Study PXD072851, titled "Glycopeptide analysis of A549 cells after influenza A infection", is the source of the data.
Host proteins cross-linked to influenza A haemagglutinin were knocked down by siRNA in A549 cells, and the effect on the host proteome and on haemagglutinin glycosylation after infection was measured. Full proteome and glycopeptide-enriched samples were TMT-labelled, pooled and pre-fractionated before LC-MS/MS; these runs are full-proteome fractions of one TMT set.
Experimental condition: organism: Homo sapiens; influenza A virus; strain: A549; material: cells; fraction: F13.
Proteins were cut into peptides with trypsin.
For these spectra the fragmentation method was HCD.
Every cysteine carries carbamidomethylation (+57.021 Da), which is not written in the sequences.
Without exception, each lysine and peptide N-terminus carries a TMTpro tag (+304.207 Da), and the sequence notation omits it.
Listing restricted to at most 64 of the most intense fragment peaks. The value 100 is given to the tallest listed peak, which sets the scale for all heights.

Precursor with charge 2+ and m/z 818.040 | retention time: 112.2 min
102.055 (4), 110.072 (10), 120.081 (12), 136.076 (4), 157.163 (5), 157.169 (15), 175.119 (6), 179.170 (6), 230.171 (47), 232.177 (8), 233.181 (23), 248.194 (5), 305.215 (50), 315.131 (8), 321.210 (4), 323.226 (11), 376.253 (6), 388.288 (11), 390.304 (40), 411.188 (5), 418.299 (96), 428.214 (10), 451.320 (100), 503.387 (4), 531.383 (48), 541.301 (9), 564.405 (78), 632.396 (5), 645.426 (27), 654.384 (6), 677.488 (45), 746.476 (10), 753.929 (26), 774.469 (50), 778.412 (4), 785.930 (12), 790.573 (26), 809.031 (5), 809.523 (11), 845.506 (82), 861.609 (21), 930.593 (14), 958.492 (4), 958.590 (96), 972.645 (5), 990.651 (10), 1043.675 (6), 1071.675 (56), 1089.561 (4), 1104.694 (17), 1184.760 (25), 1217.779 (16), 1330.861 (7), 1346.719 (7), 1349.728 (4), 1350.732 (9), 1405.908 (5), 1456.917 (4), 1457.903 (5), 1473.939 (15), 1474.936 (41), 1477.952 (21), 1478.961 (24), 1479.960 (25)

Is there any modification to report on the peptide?
No modifications to list.

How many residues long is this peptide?
9 amino acid residues.

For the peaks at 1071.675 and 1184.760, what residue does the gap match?
A residue mass of 113.084, that of leucine or isoleucine (L/I), matches the observed gap of 113.085.

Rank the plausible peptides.
LLNEALILK - firm

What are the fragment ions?
102.055 imm(E) | 305.215 whole tag | 315.131 internal-NEA | 390.304 a1 | 418.299 b1 | 428.214 internal-LNEA | 451.320 y1 | 503.387 a2 | 531.383 b2 | 564.405 y2 | 645.426 b3 | 677.488 y3 | 746.476 a4 | 774.469 b4 | 790.573 y4 | 809.031 prec-H2O 2+ | 809.523 prec-NH3 2+ | 845.506 b5 | 861.609 y5 | 930.593 a6 | 958.590 b6 | 972.645 y6-H2O | 990.651 y6 | 1043.675 a7 | 1071.675 b7 | 1104.694 y7 | 1184.760 b8 | 1217.779 y8

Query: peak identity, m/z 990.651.
The signal at m/z 990.651 is annotated y6: the last 6 residues (EALILK), charge 1+.

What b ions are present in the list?
b1, b2, b3, b4, b5, b6, b7 and b8.

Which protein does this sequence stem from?
Methionyl-tRNA formyltransferase, mitochondrial (MTFMT, Q96DP5, Homo sapiens), residues 129 to 137.